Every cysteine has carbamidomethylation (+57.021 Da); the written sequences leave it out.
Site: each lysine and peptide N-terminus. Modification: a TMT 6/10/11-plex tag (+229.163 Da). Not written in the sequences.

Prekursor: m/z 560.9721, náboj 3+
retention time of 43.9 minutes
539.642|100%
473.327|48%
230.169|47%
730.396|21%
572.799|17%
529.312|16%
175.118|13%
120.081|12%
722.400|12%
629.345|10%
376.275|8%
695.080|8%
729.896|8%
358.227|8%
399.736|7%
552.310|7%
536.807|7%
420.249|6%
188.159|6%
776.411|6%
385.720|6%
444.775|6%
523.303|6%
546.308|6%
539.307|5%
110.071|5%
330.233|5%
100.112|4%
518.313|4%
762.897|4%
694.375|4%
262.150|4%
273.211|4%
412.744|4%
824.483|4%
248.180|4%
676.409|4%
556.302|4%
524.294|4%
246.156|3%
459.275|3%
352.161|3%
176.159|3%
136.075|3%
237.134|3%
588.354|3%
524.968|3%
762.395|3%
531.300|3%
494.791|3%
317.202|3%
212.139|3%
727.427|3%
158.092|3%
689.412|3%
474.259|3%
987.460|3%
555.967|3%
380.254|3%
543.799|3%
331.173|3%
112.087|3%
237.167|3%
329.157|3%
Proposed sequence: QTSM[+15.9949]FPRDPK (very strong)
Formula: C68[13C]8H123N17[15N]2O21S
Monoisotopic mass: 1679.9071 Da
Bond coverage: 7 of 9
From protein: Aspartate--tRNA ligase, cytoplasmic (Dars1, Q922B2)
Protein positions: 488-497
Species: Mus musculus
Order not shown by the fragments: F5-R7
Assigned peaks: 112.087 -> immonium R-NH3; 120.081 -> immonium F; 230.169 -> intact tag; 237.167 -> y2²⁺; 330.233 -> a1; 358.227 -> b1; 376.275 -> y1; 412.744 -> y5-NH3²⁺; 459.275 -> b2; 473.327 -> y2; 494.791 -> y6²⁺; 518.313 -> a3; 539.642 -> parent-CH4SO³⁺; 546.308 -> b3; 588.354 -> y3; 629.345 -> b4-CH4SO; 727.427 -> y4-NH3; 776.411 -> b5-CH4SO; 824.483 -> y5-NH3

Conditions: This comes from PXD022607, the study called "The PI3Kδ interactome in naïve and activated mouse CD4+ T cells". Source organism: Mus musculus. Experimental condition: material: CD4+ T cell blasts; extract: streptavidin affinity purification; mixed: p110δ-AviTag vs control pull-down, unstimulated vs TCR-stimulated. The digest was prepared with trypsin. Which instrument and fragmentation? Q Exactive Plus and HCD.